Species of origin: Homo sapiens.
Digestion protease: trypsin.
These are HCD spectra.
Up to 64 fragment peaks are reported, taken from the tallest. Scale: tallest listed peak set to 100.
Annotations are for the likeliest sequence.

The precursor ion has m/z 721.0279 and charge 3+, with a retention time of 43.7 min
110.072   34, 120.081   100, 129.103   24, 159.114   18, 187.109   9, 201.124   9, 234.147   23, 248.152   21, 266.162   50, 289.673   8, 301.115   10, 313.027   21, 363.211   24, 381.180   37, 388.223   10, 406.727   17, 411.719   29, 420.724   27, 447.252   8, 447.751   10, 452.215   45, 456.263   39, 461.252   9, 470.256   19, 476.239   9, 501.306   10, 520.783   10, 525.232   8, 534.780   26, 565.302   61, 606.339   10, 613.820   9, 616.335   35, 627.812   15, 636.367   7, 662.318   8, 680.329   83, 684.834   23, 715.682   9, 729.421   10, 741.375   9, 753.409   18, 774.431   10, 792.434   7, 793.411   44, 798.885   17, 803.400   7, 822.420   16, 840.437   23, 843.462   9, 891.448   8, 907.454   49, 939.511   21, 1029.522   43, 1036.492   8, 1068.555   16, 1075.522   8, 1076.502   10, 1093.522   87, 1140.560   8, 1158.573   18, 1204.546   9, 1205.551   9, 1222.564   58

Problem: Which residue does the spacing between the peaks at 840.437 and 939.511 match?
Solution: The two peaks differ by 99.074; this matches valine (V), residue mass 99.068.

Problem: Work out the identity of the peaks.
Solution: 110.072 imm H; 120.081 imm F; 129.103 y1-H2O; 159.114 SV-CO internal; 187.109 SV internal; 234.147 y2; 248.152 b2-H2O; 266.162 b2; 301.115 GEN internal; 363.211 b3; 381.180 y3; 388.223 y4-CH4SO; 411.719 b8-H2O 2+; 420.724 b8 2+; 452.215 y4; 461.252 b9-H2O 2+; 470.256 b9 2+; 501.306 y5-CH4SO; 534.780 b10 2+; 565.302 y5; 606.339 b6; 616.335 y6-CH4SO; 627.812 b12 2+; 662.318 y6-H2O; 680.329 y6; 684.834 b13 2+; 729.421 y7-CH4SO; 741.375 b14 2+; 753.409 b7; 793.411 y7; 798.885 b15 2+; 822.420 b8-H2O; 840.437 b8; 843.462 y8-CH4SO; 907.454 y8; 939.511 b9; 1029.522 y10-CH4SO; 1036.492 y9; 1068.555 b10; 1075.522 y10-H2O; 1076.502 y10-NH3; 1093.522 y10; 1158.573 y11-CH4SO; 1204.546 y11-H2O; 1205.551 y11-NH3; 1222.564 y11

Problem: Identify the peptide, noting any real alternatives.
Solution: HKPGSVFSVEGENLDLAM(ox)SK
Confidence: near certain, 99%

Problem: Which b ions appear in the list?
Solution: b2, b3, b6, b7, b8, b9, b10, b12, b13, b14 and b15.

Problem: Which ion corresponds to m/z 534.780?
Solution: At m/z 534.780: b10 2+, corresponding to the first 10 residues (HKPGSVFSVE), charge 2+.

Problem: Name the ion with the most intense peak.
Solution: m/z 120.081, ion imm F, the immonium ion of phenylalanine.

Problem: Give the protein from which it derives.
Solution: Plexin-B1 (PLXNB1, O43157), residues 1394 to 1413.